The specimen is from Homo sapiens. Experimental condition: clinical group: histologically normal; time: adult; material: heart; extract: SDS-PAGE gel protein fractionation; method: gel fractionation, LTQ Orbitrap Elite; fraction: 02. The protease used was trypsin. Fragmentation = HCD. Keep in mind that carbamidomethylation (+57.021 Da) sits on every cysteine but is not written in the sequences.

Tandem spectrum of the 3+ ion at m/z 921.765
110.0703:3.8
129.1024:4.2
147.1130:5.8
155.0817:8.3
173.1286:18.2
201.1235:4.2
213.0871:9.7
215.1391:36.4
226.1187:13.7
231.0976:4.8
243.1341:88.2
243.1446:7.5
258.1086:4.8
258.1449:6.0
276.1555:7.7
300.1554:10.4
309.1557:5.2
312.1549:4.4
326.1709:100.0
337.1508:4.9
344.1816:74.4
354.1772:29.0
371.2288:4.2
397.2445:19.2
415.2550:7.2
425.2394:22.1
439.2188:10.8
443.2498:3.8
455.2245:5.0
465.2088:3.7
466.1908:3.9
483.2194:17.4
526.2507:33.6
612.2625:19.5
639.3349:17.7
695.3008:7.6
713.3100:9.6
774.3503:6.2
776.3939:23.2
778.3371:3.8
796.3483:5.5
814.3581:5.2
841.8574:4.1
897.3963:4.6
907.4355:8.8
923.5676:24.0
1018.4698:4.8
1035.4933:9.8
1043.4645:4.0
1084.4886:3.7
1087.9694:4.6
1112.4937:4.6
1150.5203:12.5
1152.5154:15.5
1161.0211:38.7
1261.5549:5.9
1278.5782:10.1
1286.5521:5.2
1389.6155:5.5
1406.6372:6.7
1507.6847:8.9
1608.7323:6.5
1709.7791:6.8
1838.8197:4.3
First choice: LETVPGAQEETTTQQDQMHLSYEK
Chance of being right: 0.99
Intensity explained: 82%
Protein's organism: Homo sapiens
Observed mass: 2762.273 Da
Order not fixed by the main ion series: L1-E2, G6-E9
Assignments:
110.0703: imm H
129.1024: y1-H2O
147.1130: y1
155.0817: PG internal
173.1286: TV-CO internal
201.1235: TV internal
213.0871: ET-H2O internal
215.1391: a2
226.1187: PGA internal
231.0976: ET internal
243.1341: b2
258.1086: QE internal
258.1449: y2-H2O
276.1555: y2
326.1709: b3-H2O
344.1816: b3
354.1772: PGAQ internal
415.2550: a4
425.2394: b4-H2O
439.2188: y3
443.2498: b4
483.2194: PGAQE internal
526.2507: y4
612.2625: PGAQEE internal
639.3349: y5
776.3939: y6
907.4355: y7
1018.4698: y8-NH3
1035.4933: y8
1112.4937: y19²⁺
1150.5203: y9
1152.5154: y20-NH3²⁺
1161.0211: y20²⁺
1261.5549: y10-NH3
1278.5782: y10
1389.6155: y11-NH3
1406.6372: y11
1507.6847: y12
1608.7323: y13
1709.7791: y14
1838.8197: y15